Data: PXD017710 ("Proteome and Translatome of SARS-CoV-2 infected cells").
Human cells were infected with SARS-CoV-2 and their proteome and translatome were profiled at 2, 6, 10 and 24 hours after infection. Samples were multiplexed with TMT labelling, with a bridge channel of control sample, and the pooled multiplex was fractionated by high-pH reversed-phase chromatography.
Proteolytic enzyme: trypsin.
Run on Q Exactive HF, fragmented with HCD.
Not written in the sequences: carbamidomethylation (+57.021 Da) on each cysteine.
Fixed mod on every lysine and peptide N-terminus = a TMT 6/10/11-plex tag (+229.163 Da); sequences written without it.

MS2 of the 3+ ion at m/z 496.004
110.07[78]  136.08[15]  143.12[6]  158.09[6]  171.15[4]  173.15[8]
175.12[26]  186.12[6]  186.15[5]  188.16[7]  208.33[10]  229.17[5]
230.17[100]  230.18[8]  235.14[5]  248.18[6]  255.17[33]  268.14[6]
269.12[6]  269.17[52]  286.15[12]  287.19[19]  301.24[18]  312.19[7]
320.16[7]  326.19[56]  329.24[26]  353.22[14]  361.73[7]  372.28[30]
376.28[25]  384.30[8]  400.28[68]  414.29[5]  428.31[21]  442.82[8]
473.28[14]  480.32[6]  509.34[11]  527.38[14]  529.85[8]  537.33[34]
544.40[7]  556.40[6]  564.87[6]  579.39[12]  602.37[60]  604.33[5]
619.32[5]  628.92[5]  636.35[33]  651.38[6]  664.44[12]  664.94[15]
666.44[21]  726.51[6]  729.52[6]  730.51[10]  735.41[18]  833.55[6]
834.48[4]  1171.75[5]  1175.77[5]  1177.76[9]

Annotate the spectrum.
{"376.28": "y1", "602.37": "y3", "480.32": "y4++", "529.85": "y5++", "579.39": "y6++", "329.24": "b1", "428.31": "b2", "527.38": "b3", "442.82": "b4++", "301.24": "a1", "230.17": "tag ion"}

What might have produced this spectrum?
1) VVVKPEK	99%

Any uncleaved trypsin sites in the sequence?
Missed cleavages: none.

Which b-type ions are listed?
b1, b2, b3 and b4.

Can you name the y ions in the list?
y1, y3, y4, y5 and y6.